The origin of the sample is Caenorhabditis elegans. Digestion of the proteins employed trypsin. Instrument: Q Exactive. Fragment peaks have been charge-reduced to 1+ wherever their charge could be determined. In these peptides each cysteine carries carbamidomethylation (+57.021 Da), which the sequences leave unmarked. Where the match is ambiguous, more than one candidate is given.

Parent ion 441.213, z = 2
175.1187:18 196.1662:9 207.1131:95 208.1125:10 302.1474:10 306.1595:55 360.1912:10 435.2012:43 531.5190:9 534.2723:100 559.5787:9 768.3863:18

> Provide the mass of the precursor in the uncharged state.
880.411 Da, from (m/z − 1.00728) × 2.

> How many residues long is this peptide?
Its length is 7 residues.

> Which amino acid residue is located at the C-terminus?
Arginine, symbol R.

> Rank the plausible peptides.
(ac)-ASFVEMR
Certainty: firm

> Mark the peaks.
m/z 175.1187: y1
m/z 306.1595: y2
m/z 435.2012: y3
m/z 534.2723: y4